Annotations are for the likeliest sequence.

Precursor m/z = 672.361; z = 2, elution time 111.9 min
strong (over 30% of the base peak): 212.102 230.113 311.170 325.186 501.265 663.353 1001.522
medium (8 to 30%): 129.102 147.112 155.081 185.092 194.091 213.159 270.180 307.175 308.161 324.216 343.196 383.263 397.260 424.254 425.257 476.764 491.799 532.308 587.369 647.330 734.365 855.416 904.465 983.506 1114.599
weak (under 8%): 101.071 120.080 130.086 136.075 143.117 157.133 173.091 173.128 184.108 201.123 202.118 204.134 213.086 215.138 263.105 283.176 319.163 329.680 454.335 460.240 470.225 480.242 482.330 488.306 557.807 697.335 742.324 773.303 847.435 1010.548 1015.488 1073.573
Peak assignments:
m/z 147.112: y1 +K
m/z 532.308: y5
m/z 647.330: y6 +N[+0.9840]
m/z 734.365: y7 +S
m/z 904.465: y9 +GL
m/z 1001.522: y10 +P
m/z 501.265: y10++
m/z 1114.599: y11 +L
m/z 557.807: y11++
m/z 230.113: b2 +QT
m/z 343.196: b3 +L
m/z 129.102: y1-H2O
m/z 130.086: y1-NH3
m/z 983.506: y10-H2O
m/z 212.102: b2-H2O
m/z 213.086: b2-NH3
m/z 325.186: b3-H2O
m/z 480.242: b5-NH3
m/z 101.071: a1
m/z 202.118: a2
m/z 663.353: precursor-H2O++
m/z 155.081: internal-PG
m/z 173.128: internal-LS-CO
m/z 201.123: internal-LS
m/z 215.138: internal-TL
m/z 470.225: internal-PGLSN[+0.9840]
Call: QTLPGLSN[+0.9840]GSQIK
ID confidence: firm
Chemical formula: C57H98N16O21
Theoretical neutral mass: 1342.7092 Da
Explained intensity: 62%
From protein: Synaptotagmin-like protein 2 (SYTL2, Q9HCH5)
Protein positions: 219-231
Protein's organism: Homo sapiens
Observed mass: 1342.707 Da
Residues the ladder does not order: Q1-T2, G5-L6, G9-I12

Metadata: Sample source (organism): Homo sapiens. Experimental condition: material: colorectal tissue, microdissected cells (FFPE); clinical group: normal mucosa. The sample was digested using trypsin. Fragmentation technique: HCD.